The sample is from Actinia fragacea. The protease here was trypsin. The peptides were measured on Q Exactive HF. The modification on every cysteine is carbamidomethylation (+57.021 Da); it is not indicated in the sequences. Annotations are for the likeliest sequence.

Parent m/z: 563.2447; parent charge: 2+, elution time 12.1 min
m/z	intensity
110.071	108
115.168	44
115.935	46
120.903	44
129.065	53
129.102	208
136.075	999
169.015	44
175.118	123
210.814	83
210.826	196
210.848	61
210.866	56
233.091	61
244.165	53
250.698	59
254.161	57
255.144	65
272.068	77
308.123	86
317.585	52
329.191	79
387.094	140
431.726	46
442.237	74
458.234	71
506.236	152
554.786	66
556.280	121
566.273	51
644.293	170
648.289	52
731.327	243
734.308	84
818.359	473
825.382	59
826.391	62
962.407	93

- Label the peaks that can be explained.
  - imm. Y, 136.075
- y8, 818.359
- y7, 731.327
- y6, 644.293
- y1, 175.118
- b3, 308.123
- y3, 329.191
- y4, 458.234
- y2-NH3, 255.144
- y2-H2O, 254.161

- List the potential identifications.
  SGYSSGEEGPR
Confidence: 0.99

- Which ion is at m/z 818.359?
  m/z 818.359, ion y8, the last 8 residues (SSGEEGPR), charge 1+.

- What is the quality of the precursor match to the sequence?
  A theoretical m/z of 563.2440 puts the error at +1.3 ppm.

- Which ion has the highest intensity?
  Peak at m/z 136.075, assigned imm. Y: the immonium ion of tyrosine.